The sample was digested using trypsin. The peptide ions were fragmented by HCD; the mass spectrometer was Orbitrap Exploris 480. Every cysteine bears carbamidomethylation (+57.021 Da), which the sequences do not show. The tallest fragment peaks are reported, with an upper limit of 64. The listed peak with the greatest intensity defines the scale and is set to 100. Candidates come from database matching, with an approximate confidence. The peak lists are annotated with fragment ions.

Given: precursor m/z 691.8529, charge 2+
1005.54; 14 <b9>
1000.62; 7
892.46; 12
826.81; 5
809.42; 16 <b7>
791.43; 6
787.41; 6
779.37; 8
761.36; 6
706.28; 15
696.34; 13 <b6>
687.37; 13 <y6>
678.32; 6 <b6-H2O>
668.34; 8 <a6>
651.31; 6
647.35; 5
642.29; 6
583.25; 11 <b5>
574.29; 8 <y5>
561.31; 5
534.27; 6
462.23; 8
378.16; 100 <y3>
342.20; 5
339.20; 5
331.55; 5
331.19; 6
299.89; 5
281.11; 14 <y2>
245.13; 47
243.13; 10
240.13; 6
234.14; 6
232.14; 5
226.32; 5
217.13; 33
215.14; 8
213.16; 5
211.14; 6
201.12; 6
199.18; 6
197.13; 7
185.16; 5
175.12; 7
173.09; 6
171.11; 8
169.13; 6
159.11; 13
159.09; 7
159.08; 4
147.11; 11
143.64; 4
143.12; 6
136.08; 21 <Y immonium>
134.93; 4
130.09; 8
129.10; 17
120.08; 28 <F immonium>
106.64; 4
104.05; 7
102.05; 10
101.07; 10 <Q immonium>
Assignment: FGSQYIIPVPFD
Conf.: 85%
Lower-ranked matches: something unlisted (prob. 15%)
Modified residues: none
Molecular formula: C68H95N13O18
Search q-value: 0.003
Observed mass: 1381.691 Da
Cleavage: one end was not made by the enzyme